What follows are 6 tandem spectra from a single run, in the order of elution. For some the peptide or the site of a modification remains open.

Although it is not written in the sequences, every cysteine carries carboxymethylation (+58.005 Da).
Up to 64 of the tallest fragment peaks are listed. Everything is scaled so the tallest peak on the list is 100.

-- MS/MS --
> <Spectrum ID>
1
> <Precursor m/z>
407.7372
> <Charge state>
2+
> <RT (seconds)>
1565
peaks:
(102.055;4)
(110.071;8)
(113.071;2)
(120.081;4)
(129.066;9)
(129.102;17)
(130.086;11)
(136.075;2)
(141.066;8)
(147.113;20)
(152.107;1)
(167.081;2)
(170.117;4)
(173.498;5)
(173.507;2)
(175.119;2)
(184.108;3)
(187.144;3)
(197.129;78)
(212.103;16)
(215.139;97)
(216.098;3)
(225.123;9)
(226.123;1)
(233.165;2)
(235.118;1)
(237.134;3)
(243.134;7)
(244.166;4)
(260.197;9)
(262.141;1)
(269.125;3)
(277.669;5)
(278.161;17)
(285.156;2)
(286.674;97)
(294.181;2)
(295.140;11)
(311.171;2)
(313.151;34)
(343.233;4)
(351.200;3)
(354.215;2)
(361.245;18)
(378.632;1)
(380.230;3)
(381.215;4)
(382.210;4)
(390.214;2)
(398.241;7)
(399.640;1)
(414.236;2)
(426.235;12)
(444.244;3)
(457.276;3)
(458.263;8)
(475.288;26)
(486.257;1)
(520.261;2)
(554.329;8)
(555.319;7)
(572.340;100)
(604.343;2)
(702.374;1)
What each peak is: 102.055: a1, 129.102: y1-H2O, 130.086: y1-NH3, 147.113: y1, 184.108: internal PN-CO, 212.103: internal PN, 215.139: a2, 216.098: internal NT, 225.123: b2-H2O, 243.134: b2, 260.197: y2, 277.669: y5-H2O(2+), 278.161: y5-NH3(2+), 286.674: y5(2+), 295.140: internal PNT-H2O, 313.151: internal PNT, 343.233: y3-H2O, 361.245: y3, 426.235: internal LPNT, 457.276: y4-H2O, 458.263: y4-NH3, 475.288: y4, 554.329: y5-H2O, 555.319: y5-NH3, 572.340: y5
Interpretation: ELPNTLK
Match confidence: high, 85%
Monoisotopic mass: 813.4596 Da | Source protein: Protein S100-A12 (S100A12, P80310) | Measured neutral mass: 813.460 Da

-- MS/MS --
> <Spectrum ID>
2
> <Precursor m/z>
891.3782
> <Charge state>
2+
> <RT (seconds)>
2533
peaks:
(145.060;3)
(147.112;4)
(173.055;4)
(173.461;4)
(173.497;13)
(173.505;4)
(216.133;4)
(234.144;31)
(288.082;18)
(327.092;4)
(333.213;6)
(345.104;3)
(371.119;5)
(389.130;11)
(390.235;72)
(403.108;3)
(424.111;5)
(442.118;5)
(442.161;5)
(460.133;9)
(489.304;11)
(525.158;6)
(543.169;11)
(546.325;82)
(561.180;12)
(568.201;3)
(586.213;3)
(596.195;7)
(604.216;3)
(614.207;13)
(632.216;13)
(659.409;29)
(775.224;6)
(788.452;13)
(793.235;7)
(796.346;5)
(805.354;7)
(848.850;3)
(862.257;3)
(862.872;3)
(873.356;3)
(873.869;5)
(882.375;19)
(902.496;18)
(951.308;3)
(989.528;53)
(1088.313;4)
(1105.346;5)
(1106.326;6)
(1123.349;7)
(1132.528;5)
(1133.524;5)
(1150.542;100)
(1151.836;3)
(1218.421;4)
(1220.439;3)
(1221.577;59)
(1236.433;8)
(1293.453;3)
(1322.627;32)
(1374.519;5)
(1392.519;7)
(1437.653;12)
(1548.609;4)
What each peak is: none made
Interpretation: none found
Measured neutral mass: 1780.742 Da

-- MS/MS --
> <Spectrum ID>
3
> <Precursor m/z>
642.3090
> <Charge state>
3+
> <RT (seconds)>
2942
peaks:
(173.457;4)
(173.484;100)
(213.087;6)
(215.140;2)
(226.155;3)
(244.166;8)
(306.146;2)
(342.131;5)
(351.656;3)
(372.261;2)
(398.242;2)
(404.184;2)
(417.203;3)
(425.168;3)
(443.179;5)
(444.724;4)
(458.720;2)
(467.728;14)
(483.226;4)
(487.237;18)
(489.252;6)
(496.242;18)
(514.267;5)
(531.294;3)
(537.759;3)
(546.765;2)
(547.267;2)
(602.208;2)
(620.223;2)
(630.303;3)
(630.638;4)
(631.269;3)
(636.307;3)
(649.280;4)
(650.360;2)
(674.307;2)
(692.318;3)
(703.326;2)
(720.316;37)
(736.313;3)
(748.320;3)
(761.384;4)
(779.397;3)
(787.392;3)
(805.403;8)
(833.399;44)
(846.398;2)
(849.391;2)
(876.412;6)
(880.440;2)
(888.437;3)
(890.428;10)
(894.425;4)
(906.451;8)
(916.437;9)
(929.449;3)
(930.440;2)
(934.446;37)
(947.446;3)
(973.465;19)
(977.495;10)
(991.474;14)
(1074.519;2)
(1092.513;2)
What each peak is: none made
Interpretation: no confident match
Measured neutral mass: 1923.905 Da

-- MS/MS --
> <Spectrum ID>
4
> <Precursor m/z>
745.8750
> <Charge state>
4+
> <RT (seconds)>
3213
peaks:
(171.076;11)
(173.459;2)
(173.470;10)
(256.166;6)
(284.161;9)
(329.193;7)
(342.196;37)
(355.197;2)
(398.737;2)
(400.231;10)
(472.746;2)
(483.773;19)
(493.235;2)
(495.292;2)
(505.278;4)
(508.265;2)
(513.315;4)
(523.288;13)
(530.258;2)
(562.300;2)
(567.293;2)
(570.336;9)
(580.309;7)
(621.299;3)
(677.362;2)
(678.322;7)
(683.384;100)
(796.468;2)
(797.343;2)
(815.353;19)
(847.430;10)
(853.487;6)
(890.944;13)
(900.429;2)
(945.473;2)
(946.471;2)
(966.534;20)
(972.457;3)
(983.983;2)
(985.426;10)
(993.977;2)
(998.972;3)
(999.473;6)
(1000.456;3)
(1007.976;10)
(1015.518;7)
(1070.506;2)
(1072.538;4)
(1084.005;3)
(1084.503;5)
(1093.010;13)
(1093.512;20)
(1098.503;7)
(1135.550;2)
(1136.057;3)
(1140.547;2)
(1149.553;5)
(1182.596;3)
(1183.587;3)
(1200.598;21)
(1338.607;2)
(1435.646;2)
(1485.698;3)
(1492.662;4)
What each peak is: none made
Interpretation: no confident match
Measured neutral mass: 2979.471 Da

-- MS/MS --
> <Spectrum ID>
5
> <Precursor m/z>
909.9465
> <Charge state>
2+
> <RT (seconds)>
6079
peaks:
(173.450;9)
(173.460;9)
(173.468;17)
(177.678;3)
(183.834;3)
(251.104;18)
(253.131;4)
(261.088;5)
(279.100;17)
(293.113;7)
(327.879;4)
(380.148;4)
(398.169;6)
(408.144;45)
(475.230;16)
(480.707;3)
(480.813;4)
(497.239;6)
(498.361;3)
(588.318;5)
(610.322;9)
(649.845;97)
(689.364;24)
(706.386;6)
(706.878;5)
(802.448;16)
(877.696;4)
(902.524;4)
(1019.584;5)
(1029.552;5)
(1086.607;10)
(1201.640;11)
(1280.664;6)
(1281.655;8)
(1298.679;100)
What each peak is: none made
Interpretation: not identified
Measured neutral mass: 1817.878 Da

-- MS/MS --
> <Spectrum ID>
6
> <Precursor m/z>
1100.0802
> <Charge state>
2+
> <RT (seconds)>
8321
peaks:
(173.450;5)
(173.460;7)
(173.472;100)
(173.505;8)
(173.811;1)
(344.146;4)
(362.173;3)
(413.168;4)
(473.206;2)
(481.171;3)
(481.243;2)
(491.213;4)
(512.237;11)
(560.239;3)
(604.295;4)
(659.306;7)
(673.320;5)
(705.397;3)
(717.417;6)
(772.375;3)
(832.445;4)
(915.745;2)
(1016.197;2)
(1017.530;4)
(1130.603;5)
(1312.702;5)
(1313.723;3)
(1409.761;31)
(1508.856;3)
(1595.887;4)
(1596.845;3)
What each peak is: none made
Interpretation: unassigned
Measured neutral mass: 2198.146 Da

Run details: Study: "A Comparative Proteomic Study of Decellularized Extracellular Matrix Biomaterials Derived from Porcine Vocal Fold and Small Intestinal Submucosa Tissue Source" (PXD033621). The sample material stems from Sus scrofa. Vocal fold dECM made by NaCl lysis, nuclease and isopropanol washes, then cryomilling. Lysates run as a single stacking gel band, reduced with DTT, alkylated with iodoacetic acid, trypsin digested. Nano-LC C18 3 h gradient, Orbitrap Fusion, HCD top speed. Recorded for this sample: material: vocal fold; treatment: native (not decellularized). Protease: trypsin. Measured on Orbitrap Fusion.